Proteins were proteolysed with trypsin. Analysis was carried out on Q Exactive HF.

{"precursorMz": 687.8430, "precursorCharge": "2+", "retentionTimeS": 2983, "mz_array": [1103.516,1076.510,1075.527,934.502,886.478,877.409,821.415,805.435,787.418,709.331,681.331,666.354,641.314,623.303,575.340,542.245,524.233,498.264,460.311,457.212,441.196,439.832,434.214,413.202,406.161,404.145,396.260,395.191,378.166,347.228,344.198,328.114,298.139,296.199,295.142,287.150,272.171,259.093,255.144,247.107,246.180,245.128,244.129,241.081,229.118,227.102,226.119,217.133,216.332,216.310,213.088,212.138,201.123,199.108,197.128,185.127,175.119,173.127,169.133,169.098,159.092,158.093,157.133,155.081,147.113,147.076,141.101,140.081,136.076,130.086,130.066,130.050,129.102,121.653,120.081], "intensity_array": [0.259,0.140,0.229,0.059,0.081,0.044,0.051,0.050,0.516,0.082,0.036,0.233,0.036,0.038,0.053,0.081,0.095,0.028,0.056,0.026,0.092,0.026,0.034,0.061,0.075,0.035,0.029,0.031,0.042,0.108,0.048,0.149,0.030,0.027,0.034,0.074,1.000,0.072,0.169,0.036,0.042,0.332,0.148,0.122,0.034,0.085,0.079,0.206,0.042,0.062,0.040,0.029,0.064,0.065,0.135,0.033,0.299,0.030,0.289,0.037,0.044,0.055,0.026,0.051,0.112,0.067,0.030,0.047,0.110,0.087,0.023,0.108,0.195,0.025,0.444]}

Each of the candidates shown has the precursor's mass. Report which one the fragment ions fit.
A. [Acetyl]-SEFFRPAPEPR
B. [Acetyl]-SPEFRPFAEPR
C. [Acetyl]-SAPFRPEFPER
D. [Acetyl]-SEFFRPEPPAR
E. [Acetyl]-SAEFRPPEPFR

Select A ([Acetyl]-SEFFRPAPEPR). Matched b and y fragment ions: 9 for A, 5 for B, 3 for C, 6 for D and 2 for E.

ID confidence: 0.99
Fragment matches: y2 (272.171), imm. F (120.081), y1 (175.119), b9 (1103.516), y6 (666.354), a9 (1075.527), y2-NH3 (255.144), b2-H2O (241.081), b1 (130.050), b5 (709.331), b3 (406.161), b2 (259.093), y1-NH3 (158.093), y7-NH3 (805.435), a3 (378.166), a5 (681.331), int. PAPE (395.191), int. APE (298.139), y4 (498.264)